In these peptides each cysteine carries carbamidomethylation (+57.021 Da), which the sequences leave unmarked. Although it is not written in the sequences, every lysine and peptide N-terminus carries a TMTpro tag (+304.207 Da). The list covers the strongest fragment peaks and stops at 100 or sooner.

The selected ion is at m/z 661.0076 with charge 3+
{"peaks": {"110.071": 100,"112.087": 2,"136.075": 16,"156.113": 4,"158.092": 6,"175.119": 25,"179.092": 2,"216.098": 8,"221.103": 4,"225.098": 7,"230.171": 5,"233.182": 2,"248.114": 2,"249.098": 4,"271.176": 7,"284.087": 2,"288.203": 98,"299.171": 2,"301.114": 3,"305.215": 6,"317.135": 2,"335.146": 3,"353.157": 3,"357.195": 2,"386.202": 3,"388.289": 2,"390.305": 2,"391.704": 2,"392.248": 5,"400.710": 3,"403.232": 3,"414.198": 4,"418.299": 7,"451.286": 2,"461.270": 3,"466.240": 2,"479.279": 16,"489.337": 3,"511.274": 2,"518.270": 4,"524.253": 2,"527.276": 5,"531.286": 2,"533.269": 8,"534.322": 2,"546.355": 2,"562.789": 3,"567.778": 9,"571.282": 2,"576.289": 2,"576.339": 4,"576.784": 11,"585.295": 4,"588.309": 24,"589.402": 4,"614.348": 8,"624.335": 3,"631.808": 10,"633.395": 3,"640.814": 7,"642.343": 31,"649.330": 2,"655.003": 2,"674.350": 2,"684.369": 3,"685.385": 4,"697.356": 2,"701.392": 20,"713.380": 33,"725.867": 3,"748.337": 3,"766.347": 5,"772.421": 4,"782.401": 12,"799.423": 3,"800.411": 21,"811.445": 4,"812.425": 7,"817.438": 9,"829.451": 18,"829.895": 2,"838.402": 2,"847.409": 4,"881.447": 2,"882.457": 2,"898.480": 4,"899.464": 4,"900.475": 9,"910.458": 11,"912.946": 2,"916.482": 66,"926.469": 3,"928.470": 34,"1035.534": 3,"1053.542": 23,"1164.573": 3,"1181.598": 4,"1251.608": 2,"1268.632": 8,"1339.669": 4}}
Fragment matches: 175.119 (y1+ +R), 288.203 (y2+ +L), 403.232 (y3+ +D), 531.286 (y4+ +Q), 588.309 (y5+ +G), 701.392 (y6+ +L), 829.451 (y7+ +Q), 916.482 (y8+ +S), 1053.542 (y9+ +H), 527.276 (y9++), 1181.598 (y10+ +Q), 1268.632 (y11+ +S), 1339.669 (y12+ +A), 392.248 (b1+ +S), 479.279 (b2+ +S), 642.343 (b3+ +Y), 713.380 (b4+ +A), 800.411 (b5+ +S), 928.470 (b6+ +Q), 533.269 (b7++ +H), 576.784 (b8++ +S), 640.814 (b9++ +Q), 697.356 (b10++ +L), 725.867 (b11++ +G), 847.409 (b13++ +QD), 158.092 (y1-NH3+), 271.176 (y2-NH3+), 386.202 (y3-NH3+), 571.282 (y5-NH3+), 684.369 (y6-NH3+), 811.445 (y7-H2O+), 812.425 (y7-NH3+), 898.480 (y8-H2O+), 899.464 (y8-NH3+), 1035.534 (y9-H2O+), 518.270 (y9-H2O++), 1164.573 (y10-NH3+), 1251.608 (y11-NH3+), 461.270 (b2-H2O+), 624.335 (b3-H2O+), 782.401 (b5-H2O+), 910.458 (b6-H2O+), 567.778 (b8-H2O++), 631.808 (b9-H2O++), 838.402 (b13-H2O++), 451.286 (a2+), 614.348 (a3+), 685.385 (a4+), 772.421 (a5+), 900.475 (a6+), 655.003 (precursor-H2O+++), 216.098 (int. SQ), 225.098 (int. HS), 299.171 (int. QLG), 301.114 (int. GQD), 335.146 (int. SQH-H2O), 353.157 (int. SQH), 414.198 (int. LGQD), 466.240 (int. HSQL), 110.071 (immonium H), 112.087 (immonium R-NH3), 136.075 (immonium Y), 305.215 (whole tag)
Candidate peptides:
1. SSYASQHSQLGQDLR (prob. 99%)
PTMs: only the fixed ones | Formula: C77[13C]7H134N24[15N]2O29 | Cleavages seen: 14 of 14 | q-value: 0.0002 | Protein match: Plakophilin-4 (PKP4, Q99569) | Residues: 388-402

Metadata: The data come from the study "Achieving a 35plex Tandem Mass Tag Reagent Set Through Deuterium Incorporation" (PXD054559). Sample species: Homo sapiens. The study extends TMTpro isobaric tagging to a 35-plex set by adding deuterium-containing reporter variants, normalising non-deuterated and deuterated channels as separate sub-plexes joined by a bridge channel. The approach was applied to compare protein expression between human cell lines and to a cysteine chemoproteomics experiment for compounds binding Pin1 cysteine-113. Conditions of this sample: material: cells. Digestion was done with trypsin. Fragmented using HCD.